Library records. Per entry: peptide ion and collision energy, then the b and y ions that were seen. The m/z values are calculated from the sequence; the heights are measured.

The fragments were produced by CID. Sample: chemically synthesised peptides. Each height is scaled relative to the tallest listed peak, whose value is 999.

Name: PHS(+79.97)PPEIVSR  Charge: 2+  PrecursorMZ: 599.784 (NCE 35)
mass_to_charge:964.450, rel:130, ion:y8;
mass_to_charge:937.418, rel:20, ion:b8;
mass_to_charge:838.349, rel:10, ion:b7;
mass_to_charge:797.452, rel:999, ion:y7;
mass_to_charge:725.265, rel:20, ion:b6;
mass_to_charge:700.399, rel:40, ion:y6;
mass_to_charge:551.258, rel:689, ion:y9^2;
mass_to_charge:499.170, rel:10, ion:b4;
mass_to_charge:482.729, rel:20, ion:y8^2;
mass_to_charge:474.303, rel:50, ion:y4;
mass_to_charge:469.213, rel:10, ion:b8^2;
mass_to_charge:402.117, rel:350, ion:b3;
mass_to_charge:399.229, rel:10, ion:y7^2;
mass_to_charge:361.219, rel:30, ion:y3;
mass_to_charge:262.151, rel:30, ion:y2;
mass_to_charge:235.119, rel:400, ion:b2;
mass_to_charge:175.119, rel:10, ion:y1

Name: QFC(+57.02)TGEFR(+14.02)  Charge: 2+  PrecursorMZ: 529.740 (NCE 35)
mass_to_charge:930.414, rel:30, ion:y7;
mass_to_charge:870.345, rel:20, ion:b7;
mass_to_charge:783.345, rel:420, ion:y6;
mass_to_charge:723.277, rel:80, ion:b6;
mass_to_charge:623.315, rel:739, ion:y5;
mass_to_charge:594.234, rel:20, ion:b5;
mass_to_charge:522.267, rel:999, ion:y4;
mass_to_charge:465.246, rel:220, ion:y3;
mass_to_charge:436.165, rel:110, ion:b3;
mass_to_charge:392.176, rel:410, ion:y6^2;
mass_to_charge:336.203, rel:839, ion:y2;
mass_to_charge:276.134, rel:140, ion:b2;
mass_to_charge:261.637, rel:10, ion:y4^2;
mass_to_charge:189.135, rel:130, ion:y1

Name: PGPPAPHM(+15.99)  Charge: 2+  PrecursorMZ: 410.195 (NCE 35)
mass_to_charge:722.329, rel:60, ion:y7;
mass_to_charge:665.308, rel:100, ion:y6;
mass_to_charge:654.336, rel:50, ion:b7;
mass_to_charge:568.255, rel:110, ion:y5;
mass_to_charge:517.277, rel:40, ion:b6;
mass_to_charge:471.202, rel:40, ion:y4;
mass_to_charge:420.224, rel:160, ion:b5;
mass_to_charge:400.165, rel:400, ion:y3;
mass_to_charge:361.668, rel:40, ion:y7^2;
mass_to_charge:349.187, rel:30, ion:b4;
mass_to_charge:333.157, rel:999, ion:y6^2;
mass_to_charge:327.672, rel:40, ion:b7^2;
mass_to_charge:303.112, rel:30, ion:y2;
mass_to_charge:252.134, rel:30, ion:b3;
mass_to_charge:166.053, rel:130, ion:y1;
mass_to_charge:155.081, rel:70, ion:b2

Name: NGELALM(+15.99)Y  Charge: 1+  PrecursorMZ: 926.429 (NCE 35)
mass_to_charge:812.386, rel:80, ion:y7;
mass_to_charge:755.364, rel:50, ion:y6;
mass_to_charge:745.355, rel:999, ion:b7;
mass_to_charge:626.322, rel:240, ion:y5;
mass_to_charge:598.320, rel:430, ion:b6;
mass_to_charge:513.238, rel:230, ion:y4;
mass_to_charge:485.235, rel:190, ion:b5;
mass_to_charge:442.201, rel:320, ion:y3;
mass_to_charge:414.198, rel:40, ion:b4;
mass_to_charge:329.117, rel:120, ion:y2;
mass_to_charge:301.114, rel:30, ion:b3

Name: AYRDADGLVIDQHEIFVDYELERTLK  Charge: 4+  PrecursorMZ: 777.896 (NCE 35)
mass_to_charge:1654.869, rel:10, ion:y13;
mass_to_charge:1525.826, rel:20, ion:y12;
mass_to_charge:1454.702, rel:10, ion:b13;
mass_to_charge:1412.742, rel:20, ion:y11;
mass_to_charge:1317.643, rel:90, ion:b12;
mass_to_charge:1296.616, rel:120, ion:b22^2;
mass_to_charge:1266.653, rel:100, ion:y21^2;
mass_to_charge:1265.674, rel:40, ion:y10;
mass_to_charge:1209.139, rel:40, ion:y20^2;
mass_to_charge:1189.585, rel:500, ion:b11;
mass_to_charge:1175.553, rel:80, ion:b20^2;
mass_to_charge:1166.605, rel:80, ion:y9;
mass_to_charge:1124.086, rel:250, ion:y18^2;
mass_to_charge:1111.032, rel:50, ion:b19^2;
mass_to_charge:1074.558, rel:939, ion:b10;
mass_to_charge:1051.578, rel:230, ion:y8;
mass_to_charge:1029.500, rel:789, ion:b18^2;
mass_to_charge:1018.010, rel:999, ion:y16^2;
mass_to_charge:1013.180, rel:30, ion:y25^3;
mass_to_charge:988.158, rel:40, ion:b25^3;
mass_to_charge:971.987, rel:170, ion:b17^2;
mass_to_charge:961.474, rel:619, ion:b9;
mass_to_charge:960.497, rel:210, ion:y15^2;
mass_to_charge:958.826, rel:30, ion:y24^3;
mass_to_charge:950.463, rel:380, ion:b24^3;
mass_to_charge:922.452, rel:320, ion:b16^2;
mass_to_charge:916.780, rel:90, ion:b23^3;
mass_to_charge:906.792, rel:160, ion:y23^3;
mass_to_charge:896.467, rel:799, ion:y14^2;
mass_to_charge:888.515, rel:140, ion:y7;
mass_to_charge:868.450, rel:60, ion:y22^3;
mass_to_charge:864.747, rel:180, ion:b22^3;
mass_to_charge:862.405, rel:739, ion:b8;
mass_to_charge:848.918, rel:220, ion:b15^2;
mass_to_charge:844.771, rel:50, ion:y21^3;
mass_to_charge:827.938, rel:290, ion:y13^2;
mass_to_charge:806.429, rel:200, ion:y20^3;
mass_to_charge:792.376, rel:290, ion:b14^2;
mass_to_charge:787.421, rel:30, ion:y19^3;
mass_to_charge:784.038, rel:40, ion:b20^3;
mass_to_charge:763.417, rel:509, ion:y12^2;
mass_to_charge:759.472, rel:270, ion:y6;
mass_to_charge:749.727, rel:350, ion:y18^3;
mass_to_charge:749.321, rel:330, ion:b7;
mass_to_charge:741.023, rel:150, ion:b19^3;
mass_to_charge:727.855, rel:150, ion:b13^2;
mass_to_charge:716.704, rel:460, ion:y17^3;
mass_to_charge:706.875, rel:80, ion:y11^2;
mass_to_charge:692.300, rel:350, ion:b6;
mass_to_charge:686.669, rel:50, ion:b18^3;
mass_to_charge:679.009, rel:280, ion:y16^3;
mass_to_charge:659.325, rel:140, ion:b12^2;
mass_to_charge:648.327, rel:90, ion:b17^3;
mass_to_charge:646.388, rel:130, ion:y5;
mass_to_charge:640.667, rel:50, ion:y15^3;
mass_to_charge:633.340, rel:100, ion:y10^2;
mass_to_charge:615.304, rel:20, ion:b16^3;
mass_to_charge:597.981, rel:110, ion:y14^3;
mass_to_charge:595.296, rel:70, ion:b11^2;
mass_to_charge:583.806, rel:90, ion:y9^2;
mass_to_charge:577.273, rel:50, ion:b5;
mass_to_charge:566.281, rel:10, ion:b15^3;
mass_to_charge:552.294, rel:30, ion:y13^3;
mass_to_charge:537.783, rel:60, ion:b10^2;
mass_to_charge:528.586, rel:10, ion:b14^3;
mass_to_charge:526.293, rel:689, ion:y8^2;
mass_to_charge:517.346, rel:170, ion:y4;
mass_to_charge:509.280, rel:30, ion:y12^3;
mass_to_charge:506.236, rel:100, ion:b4;
mass_to_charge:485.572, rel:50, ion:b13^3;
mass_to_charge:444.761, rel:100, ion:y7^2;
mass_to_charge:431.706, rel:80, ion:b8^2;
mass_to_charge:422.563, rel:30, ion:y10^3;
mass_to_charge:391.209, rel:30, ion:b3;
mass_to_charge:389.540, rel:20, ion:y9^3;
mass_to_charge:380.240, rel:100, ion:y6^2;
mass_to_charge:375.164, rel:30, ion:b7^2;
mass_to_charge:361.245, rel:30, ion:y3;
mass_to_charge:260.197, rel:20, ion:y2;
mass_to_charge:259.176, rel:60, ion:y4^2;
mass_to_charge:253.622, rel:10, ion:b4^2

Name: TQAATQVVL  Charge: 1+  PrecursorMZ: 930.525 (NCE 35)
mass_to_charge:799.431, rel:999, ion:b8;
mass_to_charge:701.419, rel:80, ion:y7;
mass_to_charge:700.362, rel:689, ion:b7;
mass_to_charge:630.382, rel:20, ion:y6;
mass_to_charge:601.294, rel:120, ion:b6;
mass_to_charge:559.345, rel:30, ion:y5;
mass_to_charge:473.235, rel:10, ion:b5;
mass_to_charge:458.297, rel:20, ion:y4;
mass_to_charge:372.188, rel:10, ion:b4;
mass_to_charge:330.239, rel:10, ion:y3

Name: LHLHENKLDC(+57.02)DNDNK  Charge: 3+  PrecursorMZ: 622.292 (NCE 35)
mass_to_charge:1235.532, rel:10, ion:y10;
mass_to_charge:1100.585, rel:20, ion:b9;
mass_to_charge:993.394, rel:90, ion:y8;
mass_to_charge:985.558, rel:10, ion:b8;
mass_to_charge:880.310, rel:150, ion:y7;
mass_to_charge:876.392, rel:20, ion:y14^2;
mass_to_charge:872.474, rel:30, ion:b7;
mass_to_charge:859.881, rel:50, ion:b14^2;
mass_to_charge:807.862, rel:999, ion:y13^2;
mass_to_charge:802.860, rel:829, ion:b13^2;
mass_to_charge:765.283, rel:130, ion:y6;
mass_to_charge:751.320, rel:470, ion:y12^2;
mass_to_charge:745.346, rel:50, ion:b12^2;
mass_to_charge:744.379, rel:50, ion:b6;
mass_to_charge:688.325, rel:140, ion:b11^2;
mass_to_charge:682.791, rel:40, ion:y11^2;
mass_to_charge:630.336, rel:40, ion:b5;
mass_to_charge:605.253, rel:220, ion:y5;
mass_to_charge:561.248, rel:30, ion:y9^2;
mass_to_charge:550.796, rel:110, ion:b9^2;
mass_to_charge:501.293, rel:50, ion:b4;
mass_to_charge:497.201, rel:10, ion:y8^2;
mass_to_charge:493.283, rel:120, ion:b8^2;
mass_to_charge:490.226, rel:90, ion:y4;
mass_to_charge:436.741, rel:50, ion:b7^2;
mass_to_charge:372.693, rel:10, ion:b6^2;
mass_to_charge:364.234, rel:180, ion:b3;
mass_to_charge:261.156, rel:190, ion:y2;
mass_to_charge:251.150, rel:320, ion:b2

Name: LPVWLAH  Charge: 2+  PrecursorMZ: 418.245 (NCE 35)
mass_to_charge:722.398, rel:90, ion:y6;
mass_to_charge:680.413, rel:70, ion:b6;
mass_to_charge:625.346, rel:270, ion:y5;
mass_to_charge:609.376, rel:10, ion:b5;
mass_to_charge:526.277, rel:210, ion:y4;
mass_to_charge:496.292, rel:10, ion:b4;
mass_to_charge:361.703, rel:999, ion:y6^2;
mass_to_charge:340.198, rel:320, ion:y3;
mass_to_charge:313.176, rel:90, ion:y5^2;
mass_to_charge:310.213, rel:90, ion:b3;
mass_to_charge:227.114, rel:20, ion:y2;
mass_to_charge:211.144, rel:100, ion:b2;
mass_to_charge:156.077, rel:50, ion:y1